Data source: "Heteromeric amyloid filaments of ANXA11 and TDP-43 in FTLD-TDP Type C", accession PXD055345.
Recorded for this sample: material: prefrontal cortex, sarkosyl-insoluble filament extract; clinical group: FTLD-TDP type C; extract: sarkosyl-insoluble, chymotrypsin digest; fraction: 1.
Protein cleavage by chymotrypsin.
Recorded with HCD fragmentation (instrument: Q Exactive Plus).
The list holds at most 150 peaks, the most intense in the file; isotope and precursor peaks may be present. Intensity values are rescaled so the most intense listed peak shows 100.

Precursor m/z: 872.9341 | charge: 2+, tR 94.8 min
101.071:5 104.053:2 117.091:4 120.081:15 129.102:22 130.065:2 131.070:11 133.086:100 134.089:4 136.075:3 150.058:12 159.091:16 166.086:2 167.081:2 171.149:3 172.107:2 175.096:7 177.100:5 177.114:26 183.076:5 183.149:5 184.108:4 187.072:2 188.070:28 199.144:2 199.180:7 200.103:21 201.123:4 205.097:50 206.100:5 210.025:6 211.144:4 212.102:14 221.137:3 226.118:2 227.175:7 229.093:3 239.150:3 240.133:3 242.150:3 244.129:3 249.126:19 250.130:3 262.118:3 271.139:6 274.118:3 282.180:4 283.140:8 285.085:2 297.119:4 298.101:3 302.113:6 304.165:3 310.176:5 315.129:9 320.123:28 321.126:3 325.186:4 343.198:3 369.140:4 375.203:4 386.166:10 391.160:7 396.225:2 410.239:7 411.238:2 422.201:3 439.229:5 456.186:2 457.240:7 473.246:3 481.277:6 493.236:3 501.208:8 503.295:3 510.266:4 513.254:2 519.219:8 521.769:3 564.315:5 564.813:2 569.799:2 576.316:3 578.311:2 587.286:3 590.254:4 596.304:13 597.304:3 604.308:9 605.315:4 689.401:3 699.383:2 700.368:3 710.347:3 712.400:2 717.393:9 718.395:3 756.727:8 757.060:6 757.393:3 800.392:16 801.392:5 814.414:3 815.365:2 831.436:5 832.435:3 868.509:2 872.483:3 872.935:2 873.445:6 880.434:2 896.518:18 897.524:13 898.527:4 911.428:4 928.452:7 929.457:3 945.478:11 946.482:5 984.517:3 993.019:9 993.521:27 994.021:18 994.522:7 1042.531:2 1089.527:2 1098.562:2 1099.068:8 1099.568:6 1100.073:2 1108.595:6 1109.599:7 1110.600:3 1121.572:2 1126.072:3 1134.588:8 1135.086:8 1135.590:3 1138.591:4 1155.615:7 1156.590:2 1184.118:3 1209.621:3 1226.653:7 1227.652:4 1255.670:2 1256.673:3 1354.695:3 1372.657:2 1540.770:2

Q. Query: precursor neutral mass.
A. First m/z − 1.00728, then × 2: 1743.854 Da.

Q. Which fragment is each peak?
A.
101.071,imm(Q)
120.081,imm(F)
159.091,imm(W)
205.097,y1
206.100,y1 iso1
271.139,int AQA
282.180,int PLA
302.113,y2-H2O
315.129,int QAD
320.123,y2
321.126,y2 iso1
325.186,b3-H2O
343.198,b3
375.203,int NFI
386.166,int AQAD
391.160,y3
396.225,int NPLA
410.239,int PLAQ
439.229,b4-H2O
457.240,b4
473.246,b8^2
481.277,int PLAQA
501.208,y4-H2O
503.295,int KNFI
513.254,b9-NH3^2
519.219,y4
521.769,b9^2
569.799,b10-NH3^2
576.316,a5
578.311,b10^2
587.286,b5-NH3
590.254,y5
596.304,int PLAQAD
597.304,int PLAQAD iso1
604.308,b5
605.315,b5 iso1
689.401,a6
699.383,b6-H2O
700.368,b6-NH3
717.393,b6
718.395,b6 iso1
800.392,y7
801.392,y7 iso1
814.414,b7-NH3
831.436,b7
832.435,b7 iso1
872.935,parent^2
928.452,b8-NH3
929.457,b8-NH3 iso1
945.478,b8
946.482,b8 iso1
1042.531,b9
1138.591,b10-NH3
1155.615,b10
1209.621,b11-NH3
1226.653,b11
1227.652,b11 iso1
1540.770,b14

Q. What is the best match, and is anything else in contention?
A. VDKNFINNPLAQADW (0.99)

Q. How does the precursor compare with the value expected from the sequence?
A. Computed m/z 872.9363, giving -2.5 ppm error.